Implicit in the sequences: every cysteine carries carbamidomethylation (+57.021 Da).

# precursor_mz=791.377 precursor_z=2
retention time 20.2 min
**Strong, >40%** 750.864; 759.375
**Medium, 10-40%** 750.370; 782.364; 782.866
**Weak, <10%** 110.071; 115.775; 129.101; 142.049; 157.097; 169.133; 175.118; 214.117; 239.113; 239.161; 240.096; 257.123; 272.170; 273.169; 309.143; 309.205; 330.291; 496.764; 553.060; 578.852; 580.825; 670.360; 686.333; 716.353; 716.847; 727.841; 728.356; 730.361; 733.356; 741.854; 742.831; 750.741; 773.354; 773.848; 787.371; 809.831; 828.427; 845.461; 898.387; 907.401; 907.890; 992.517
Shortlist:
1. QQGM(+15.99)EFGTTTGRPR (confidence 90%)
PTMs: oxidation on M4; Formula: C64H104N22O23S; Explained intensity: 52%; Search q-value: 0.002; Order taken from the database: G3-E5, G7-R12
Ions assigned:
| m/z | ion |
|---|---|
| 175.118 | y1 |
| 239.113 | b2-H2O |
| 240.096 | b2-NH3 |
| 257.123 | b2 |
| 272.170 | y2 |
| 496.764 | y9++ |
| 670.360 | y6-NH3 |
| 759.375 | p-CH4SO++ |
| 782.364 | p-H2O++ |
| 782.866 | p-NH3++ |
| 828.427 | y8-NH3 |
| 845.461 | y8 |
| 992.517 | y9 |

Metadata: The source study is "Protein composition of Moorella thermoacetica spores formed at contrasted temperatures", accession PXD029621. The sample was obtained from Moorella thermoacetica ATCC 39073. Conditions of this sample: strain: ATCC 39073; material: spores; treatment: sporulation at 55 °C; medium: meat liver agar; extract: total spore protein extract. Proteins were proteolysed with trypsin. Acquired on Exactive Plus with HCD.